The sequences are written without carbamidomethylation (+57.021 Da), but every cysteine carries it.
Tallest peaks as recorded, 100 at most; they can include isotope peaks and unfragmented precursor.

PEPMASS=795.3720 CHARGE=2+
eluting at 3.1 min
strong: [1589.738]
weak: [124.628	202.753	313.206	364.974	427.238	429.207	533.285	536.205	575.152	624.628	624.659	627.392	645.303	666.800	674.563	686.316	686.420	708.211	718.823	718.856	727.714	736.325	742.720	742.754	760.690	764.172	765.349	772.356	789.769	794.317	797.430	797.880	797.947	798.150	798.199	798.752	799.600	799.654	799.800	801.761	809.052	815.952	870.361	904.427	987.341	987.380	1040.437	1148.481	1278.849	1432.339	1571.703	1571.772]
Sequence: RREEDQNELNMR
Confidence in the match: toss-up, 60%
Measured neutral mass: 1588.729 Da
Fragment ions: 1589.738 precursor; 686.316 b_5; 533.285 y_4; 904.427 y_7; 645.303 y_5-NH3; 1040.437 b_8-NH3; 313.206 b_2; 1148.481 y_9

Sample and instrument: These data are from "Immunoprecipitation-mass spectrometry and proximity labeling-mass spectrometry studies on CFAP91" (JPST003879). This sample is of Mus musculus origin. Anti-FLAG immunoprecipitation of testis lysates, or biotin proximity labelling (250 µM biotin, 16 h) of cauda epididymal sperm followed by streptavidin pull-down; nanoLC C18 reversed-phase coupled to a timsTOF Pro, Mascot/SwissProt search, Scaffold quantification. Sample conditions: method: nanoLC-MS/MS, timsTOF Pro. Digestion was done with trypsin.